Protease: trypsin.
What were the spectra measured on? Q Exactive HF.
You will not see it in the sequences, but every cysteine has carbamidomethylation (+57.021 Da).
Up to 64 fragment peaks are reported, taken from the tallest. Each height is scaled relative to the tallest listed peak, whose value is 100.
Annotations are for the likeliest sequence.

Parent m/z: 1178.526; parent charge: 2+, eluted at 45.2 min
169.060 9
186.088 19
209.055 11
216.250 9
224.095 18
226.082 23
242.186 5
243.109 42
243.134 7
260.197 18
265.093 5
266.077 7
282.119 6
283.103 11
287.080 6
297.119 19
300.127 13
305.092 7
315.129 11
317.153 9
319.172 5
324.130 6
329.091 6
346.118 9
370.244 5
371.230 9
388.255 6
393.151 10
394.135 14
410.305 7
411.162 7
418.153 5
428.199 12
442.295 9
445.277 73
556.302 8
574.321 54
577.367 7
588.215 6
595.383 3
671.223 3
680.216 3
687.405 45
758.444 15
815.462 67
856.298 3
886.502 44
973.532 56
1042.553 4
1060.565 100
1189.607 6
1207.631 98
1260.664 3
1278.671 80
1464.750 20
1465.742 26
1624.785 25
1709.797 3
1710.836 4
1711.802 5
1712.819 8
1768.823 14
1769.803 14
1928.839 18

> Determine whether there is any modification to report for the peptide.
None.

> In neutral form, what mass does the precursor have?
Neutral mass = 2 × (m/z − 1.00728) = 2355.037 Da.

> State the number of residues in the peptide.
Residues: 22.

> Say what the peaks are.
260.197: y2 +LK; 388.255: y3 +Q; 445.277: y4 +G; 574.321: y5 +E; 687.405: y6 +L; 758.444: y7 +A; 815.462: y8 +G; 886.502: y9 +A; 973.532: y10 +S; 1060.565: y11 +S; 1207.631: y12 +F; 1278.671: y13 +A; 1464.750: y14 +W; 1624.785: y15 +C; 1711.802: y16 +S; 1768.823: y17 +G; 243.109: b2 +NQ; 300.127: b3 +G; 588.215: b5 +QC; 242.186: y2-H2O; 370.244: y3-H2O; 371.230: y3-NH3; 556.302: y5-H2O; 1042.553: y11-H2O; 1260.664: y13-H2O; 226.082: b2-NH3; 282.119: b3-H2O; 283.103: b3-NH3; 411.162: b4-NH3; 186.088: QG internal; 243.134: LE internal; 287.080: CGS-H2O internal; 297.119: EGQ-H2O internal; 305.092: CGS internal; 315.129: EGQ internal; 346.118: GQC internal; 418.153: CWA internal; 1465.742: y14 13C; 1712.819: y16 13C

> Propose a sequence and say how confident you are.
NQGQCGSCWAFSSAGALEGQLK
Chance of being right: 99%
Next best: none close

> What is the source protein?
Cathepsin K (Ctsk, P55097), residues 132 to 153.

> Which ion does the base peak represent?
It is y11 at m/z 1060.565: the last 11 residues (SSAGALEGQLK), charge 1+.

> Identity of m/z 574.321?
At m/z 574.321: y5, corresponding to the last 5 residues (EGQLK), charge 1+.

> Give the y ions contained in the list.
y2, y3, y4, y5, y6, y7, y8, y9, y10, y11, y12, y13, y14, y15, y16 and y17.